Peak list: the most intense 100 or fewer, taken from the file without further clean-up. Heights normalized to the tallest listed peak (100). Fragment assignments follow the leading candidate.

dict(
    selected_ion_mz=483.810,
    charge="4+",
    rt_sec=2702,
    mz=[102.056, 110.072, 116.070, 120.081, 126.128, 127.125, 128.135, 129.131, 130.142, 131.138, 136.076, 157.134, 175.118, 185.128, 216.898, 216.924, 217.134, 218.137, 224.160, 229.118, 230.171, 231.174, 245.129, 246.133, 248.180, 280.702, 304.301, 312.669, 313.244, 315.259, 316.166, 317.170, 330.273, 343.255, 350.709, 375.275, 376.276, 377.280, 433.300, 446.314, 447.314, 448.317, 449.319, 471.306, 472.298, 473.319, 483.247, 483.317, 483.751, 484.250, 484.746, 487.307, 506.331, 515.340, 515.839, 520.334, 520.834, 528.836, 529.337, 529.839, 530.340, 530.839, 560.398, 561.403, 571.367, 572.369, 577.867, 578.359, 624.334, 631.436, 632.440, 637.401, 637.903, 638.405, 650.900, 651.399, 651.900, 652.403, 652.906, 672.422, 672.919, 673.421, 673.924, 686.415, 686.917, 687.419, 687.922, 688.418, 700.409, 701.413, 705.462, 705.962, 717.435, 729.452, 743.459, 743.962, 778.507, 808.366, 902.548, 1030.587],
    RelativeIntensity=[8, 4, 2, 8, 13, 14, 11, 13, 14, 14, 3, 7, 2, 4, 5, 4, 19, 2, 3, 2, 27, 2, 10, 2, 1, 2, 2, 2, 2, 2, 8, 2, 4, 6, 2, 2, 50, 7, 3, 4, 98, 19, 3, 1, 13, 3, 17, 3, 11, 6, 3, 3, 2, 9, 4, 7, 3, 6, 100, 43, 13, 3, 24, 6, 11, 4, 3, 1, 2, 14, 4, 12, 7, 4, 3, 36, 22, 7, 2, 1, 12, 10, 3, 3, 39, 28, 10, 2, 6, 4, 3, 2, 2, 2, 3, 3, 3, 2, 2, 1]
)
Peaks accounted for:
  376.276 y1
  447.314 y2
  224.160 y2²⁺
  560.398 y3
  280.702 y3²⁺
  631.436 y4
  778.507 y5
  343.255 b1
  472.298 b2
  571.367 b3
  700.409 b4
  529.337 b5²⁺
  577.867 b6²⁺
  651.399 b7²⁺
  686.917 b8²⁺
  743.459 b9²⁺
  672.422 y8-H2O²⁺
  672.919 y8-NH3²⁺
  520.334 b5-H2O²⁺
  315.259 a1
  157.134 internal-AI-CO
  185.128 internal-AI
  217.134 internal-PF-CO
  229.118 internal-EV
  245.129 internal-PF
  316.166 internal-PFA
  487.307 internal-EK[TMT6plex]
  673.421 internal-K[TMT6plex]PFA
  102.056 imm(E)
  120.081 imm(F)
  230.171 tag ion
  126.128 reporter ion
  127.125 reporter ion
  128.135 reporter ion
  129.131 reporter ion
  130.142 reporter ion
  131.138 reporter ion
  218.137 internal-PF-CO isotope
  231.174 tag ion isotope
  246.133 internal-PF isotope
  317.170 internal-PFA isotope
  377.280 y1 isotope
  448.317 y2 isotope
  449.319 y2 2nd isotope
  520.834 b5-H2O²⁺ isotope
  529.839 b5²⁺ isotope
  530.340 b5²⁺ 2nd isotope
  530.839 b5²⁺ 3rd isotope
  561.403 y3 isotope
  572.369 b3 isotope
  632.440 y4 isotope
  651.900 b7²⁺ isotope
  652.403 b7²⁺ 2nd isotope
  652.906 b7²⁺ 3rd isotope
  687.419 b8²⁺ isotope
  687.922 b8²⁺ 2nd isotope
  688.418 b8²⁺ 3rd isotope
  701.413 b4 isotope
  743.962 b9²⁺ isotope
Putative peptide: [TMT6plex]-IEVEK[TMT6plex]PFAIAK[TMT6plex]
ID confidence: almost certain
Also possible: none
Share of listed intensity explained: 84% | Bond coverage: 10 of 10 | Taxon: Rattus norvegicus

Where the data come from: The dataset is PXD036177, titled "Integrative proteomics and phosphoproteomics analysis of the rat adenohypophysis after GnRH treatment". Organism: Rattus norvegicus. Recorded for this sample: material: adenohypophysis; multiplexed conditions: negative control and GnRH (gonadorelin) treated. The digest was prepared with trypsin. Mass spectrometer: Q Exactive HF. Fragmentation method: HCD.